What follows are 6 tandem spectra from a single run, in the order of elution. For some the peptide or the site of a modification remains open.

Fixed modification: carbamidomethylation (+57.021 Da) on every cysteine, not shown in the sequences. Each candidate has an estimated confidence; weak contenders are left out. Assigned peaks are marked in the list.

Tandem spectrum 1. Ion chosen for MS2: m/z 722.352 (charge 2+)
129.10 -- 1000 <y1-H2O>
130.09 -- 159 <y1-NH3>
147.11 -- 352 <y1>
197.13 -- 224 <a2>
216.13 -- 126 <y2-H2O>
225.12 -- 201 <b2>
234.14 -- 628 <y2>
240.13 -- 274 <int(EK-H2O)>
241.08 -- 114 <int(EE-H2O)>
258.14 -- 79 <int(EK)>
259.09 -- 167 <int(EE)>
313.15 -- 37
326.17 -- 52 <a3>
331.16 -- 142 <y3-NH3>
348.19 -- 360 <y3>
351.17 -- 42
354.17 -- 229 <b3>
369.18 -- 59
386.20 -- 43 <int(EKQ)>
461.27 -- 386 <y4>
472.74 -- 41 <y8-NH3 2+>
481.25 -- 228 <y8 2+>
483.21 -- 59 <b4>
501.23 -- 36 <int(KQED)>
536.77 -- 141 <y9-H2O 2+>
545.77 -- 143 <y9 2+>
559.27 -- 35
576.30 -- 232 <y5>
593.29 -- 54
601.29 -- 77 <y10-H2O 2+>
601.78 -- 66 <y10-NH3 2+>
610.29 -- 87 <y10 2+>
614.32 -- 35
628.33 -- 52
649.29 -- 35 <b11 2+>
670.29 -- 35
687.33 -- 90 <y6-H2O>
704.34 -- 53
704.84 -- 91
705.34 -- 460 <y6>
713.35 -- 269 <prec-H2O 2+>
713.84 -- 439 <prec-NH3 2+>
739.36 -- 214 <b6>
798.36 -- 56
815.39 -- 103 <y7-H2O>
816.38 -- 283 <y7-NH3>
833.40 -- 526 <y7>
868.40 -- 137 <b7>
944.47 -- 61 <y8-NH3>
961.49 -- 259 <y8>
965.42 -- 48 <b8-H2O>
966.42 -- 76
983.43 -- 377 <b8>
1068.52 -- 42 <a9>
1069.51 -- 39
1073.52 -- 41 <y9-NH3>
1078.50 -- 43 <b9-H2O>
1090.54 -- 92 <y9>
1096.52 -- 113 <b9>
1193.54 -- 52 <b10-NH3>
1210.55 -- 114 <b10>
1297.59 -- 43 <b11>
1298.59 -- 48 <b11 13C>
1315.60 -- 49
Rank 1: (pyro)-QLEEKQEDLNSK (99%)

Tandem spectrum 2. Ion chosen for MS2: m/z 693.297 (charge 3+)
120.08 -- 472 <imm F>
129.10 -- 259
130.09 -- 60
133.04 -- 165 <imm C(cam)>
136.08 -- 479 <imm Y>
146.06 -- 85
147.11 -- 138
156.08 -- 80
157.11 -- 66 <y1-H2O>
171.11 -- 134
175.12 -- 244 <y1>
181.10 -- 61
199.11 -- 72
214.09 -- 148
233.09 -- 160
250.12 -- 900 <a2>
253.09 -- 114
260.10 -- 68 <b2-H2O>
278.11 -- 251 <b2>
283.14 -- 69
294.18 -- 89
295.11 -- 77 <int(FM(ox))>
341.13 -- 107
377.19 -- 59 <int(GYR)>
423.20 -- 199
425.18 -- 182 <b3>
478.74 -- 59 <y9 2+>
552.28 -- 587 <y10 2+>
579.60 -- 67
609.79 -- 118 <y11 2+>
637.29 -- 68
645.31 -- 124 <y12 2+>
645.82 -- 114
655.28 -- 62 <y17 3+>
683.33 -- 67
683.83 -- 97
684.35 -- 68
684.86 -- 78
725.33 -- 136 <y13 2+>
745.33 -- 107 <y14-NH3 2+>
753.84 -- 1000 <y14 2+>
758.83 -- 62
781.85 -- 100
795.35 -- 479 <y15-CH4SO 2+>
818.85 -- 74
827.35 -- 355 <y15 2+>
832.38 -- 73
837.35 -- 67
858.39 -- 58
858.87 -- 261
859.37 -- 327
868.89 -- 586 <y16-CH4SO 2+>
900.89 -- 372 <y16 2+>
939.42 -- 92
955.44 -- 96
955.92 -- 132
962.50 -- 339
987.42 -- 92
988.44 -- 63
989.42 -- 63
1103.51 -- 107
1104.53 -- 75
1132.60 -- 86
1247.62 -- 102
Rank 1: NYFM(ox)GCADFGHGGGYRPR (99%)

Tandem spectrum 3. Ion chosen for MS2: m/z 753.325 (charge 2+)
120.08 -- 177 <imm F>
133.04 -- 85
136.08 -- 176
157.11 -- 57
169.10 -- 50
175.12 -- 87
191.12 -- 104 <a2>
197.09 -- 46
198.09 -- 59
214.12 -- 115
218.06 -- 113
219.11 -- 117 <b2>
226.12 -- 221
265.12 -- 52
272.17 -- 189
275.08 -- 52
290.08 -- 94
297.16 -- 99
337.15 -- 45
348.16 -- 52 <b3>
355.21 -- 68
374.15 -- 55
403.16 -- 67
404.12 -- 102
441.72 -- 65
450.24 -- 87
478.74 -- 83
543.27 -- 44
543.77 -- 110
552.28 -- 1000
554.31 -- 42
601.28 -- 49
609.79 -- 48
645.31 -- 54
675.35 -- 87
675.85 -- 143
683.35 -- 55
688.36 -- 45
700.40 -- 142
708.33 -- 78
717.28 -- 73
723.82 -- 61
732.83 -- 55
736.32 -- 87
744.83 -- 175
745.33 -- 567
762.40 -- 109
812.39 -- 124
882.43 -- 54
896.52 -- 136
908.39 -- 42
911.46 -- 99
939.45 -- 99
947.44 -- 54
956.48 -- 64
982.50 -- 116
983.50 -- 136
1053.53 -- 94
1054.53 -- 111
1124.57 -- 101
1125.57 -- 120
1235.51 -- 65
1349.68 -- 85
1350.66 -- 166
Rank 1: FAEFGNQMTEM(ox)GK (35%) or FAEFGNQM(ox)TEMGK (20%)

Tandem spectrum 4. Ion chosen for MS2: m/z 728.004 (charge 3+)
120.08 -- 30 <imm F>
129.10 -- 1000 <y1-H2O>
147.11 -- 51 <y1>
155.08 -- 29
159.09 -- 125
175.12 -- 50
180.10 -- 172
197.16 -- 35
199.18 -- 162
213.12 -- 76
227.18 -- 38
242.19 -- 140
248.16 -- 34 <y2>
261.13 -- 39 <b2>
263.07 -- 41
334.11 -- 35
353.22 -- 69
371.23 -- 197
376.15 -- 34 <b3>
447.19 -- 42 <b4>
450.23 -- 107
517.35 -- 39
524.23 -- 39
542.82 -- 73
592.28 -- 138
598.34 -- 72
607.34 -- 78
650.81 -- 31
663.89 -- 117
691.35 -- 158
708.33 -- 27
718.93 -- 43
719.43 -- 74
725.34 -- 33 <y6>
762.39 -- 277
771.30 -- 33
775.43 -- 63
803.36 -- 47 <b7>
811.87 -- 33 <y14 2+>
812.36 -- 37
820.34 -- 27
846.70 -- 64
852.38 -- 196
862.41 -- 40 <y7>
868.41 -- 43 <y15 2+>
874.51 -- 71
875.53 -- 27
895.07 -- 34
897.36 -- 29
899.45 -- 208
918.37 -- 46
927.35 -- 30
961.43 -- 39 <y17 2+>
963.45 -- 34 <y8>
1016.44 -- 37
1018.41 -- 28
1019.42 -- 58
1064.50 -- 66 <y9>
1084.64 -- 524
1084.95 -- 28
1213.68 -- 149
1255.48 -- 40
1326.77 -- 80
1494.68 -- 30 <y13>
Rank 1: IM(ox)DALQDTDVTTHNDFTTK (90%)

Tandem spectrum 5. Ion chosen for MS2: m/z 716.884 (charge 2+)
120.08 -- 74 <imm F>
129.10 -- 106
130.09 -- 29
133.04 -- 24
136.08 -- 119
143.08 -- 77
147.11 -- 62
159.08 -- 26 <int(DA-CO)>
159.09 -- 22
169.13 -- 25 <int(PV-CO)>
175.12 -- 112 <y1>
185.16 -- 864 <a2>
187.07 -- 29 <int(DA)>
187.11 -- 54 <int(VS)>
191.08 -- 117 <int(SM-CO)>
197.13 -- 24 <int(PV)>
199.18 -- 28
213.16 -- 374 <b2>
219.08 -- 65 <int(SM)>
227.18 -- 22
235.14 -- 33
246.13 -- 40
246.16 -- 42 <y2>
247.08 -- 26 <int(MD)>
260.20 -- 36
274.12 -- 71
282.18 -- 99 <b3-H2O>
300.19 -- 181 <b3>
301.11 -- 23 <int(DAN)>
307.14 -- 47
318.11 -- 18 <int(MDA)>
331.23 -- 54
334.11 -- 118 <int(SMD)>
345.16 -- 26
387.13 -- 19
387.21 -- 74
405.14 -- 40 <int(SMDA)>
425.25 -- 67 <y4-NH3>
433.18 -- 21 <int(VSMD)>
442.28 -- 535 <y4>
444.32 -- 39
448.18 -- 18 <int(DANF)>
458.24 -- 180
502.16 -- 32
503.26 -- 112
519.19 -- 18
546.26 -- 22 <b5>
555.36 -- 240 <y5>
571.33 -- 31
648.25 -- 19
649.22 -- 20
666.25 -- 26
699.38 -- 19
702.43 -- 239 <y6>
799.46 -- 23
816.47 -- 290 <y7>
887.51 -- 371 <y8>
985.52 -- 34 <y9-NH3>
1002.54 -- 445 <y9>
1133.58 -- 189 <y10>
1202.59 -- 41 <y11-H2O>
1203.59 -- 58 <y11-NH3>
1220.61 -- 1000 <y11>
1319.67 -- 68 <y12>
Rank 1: IVSMDANFLPVAR (99%)

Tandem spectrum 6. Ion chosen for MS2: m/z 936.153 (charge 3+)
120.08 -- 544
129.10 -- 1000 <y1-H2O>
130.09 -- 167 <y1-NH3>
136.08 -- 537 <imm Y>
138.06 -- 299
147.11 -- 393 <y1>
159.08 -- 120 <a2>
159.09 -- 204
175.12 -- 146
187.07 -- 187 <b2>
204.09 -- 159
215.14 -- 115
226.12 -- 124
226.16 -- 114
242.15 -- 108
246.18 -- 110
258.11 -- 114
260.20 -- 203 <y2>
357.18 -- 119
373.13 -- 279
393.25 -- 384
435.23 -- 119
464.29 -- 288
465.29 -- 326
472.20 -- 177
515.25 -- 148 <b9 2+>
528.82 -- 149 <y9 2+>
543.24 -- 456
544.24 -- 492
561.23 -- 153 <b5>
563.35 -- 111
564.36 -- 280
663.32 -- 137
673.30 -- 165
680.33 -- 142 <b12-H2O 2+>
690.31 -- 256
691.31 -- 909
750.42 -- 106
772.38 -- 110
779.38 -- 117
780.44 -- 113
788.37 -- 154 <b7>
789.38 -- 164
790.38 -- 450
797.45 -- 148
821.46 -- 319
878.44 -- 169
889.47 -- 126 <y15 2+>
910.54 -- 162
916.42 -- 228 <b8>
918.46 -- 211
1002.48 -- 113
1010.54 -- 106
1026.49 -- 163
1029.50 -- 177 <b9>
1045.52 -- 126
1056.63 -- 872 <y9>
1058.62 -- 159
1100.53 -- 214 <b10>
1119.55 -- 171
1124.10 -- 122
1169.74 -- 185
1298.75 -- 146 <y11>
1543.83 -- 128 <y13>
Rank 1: DADKMNLQIAYNMEIPKEILSELK (90%)

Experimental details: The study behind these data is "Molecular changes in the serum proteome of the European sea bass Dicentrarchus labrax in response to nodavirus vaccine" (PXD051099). Origin (species): Dicentrarchus labrax. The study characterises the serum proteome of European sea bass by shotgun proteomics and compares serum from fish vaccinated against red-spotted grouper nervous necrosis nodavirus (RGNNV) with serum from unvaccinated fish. The sample: material: blood serum. Protease: trypsin. Measured on Orbitrap Exploris 480.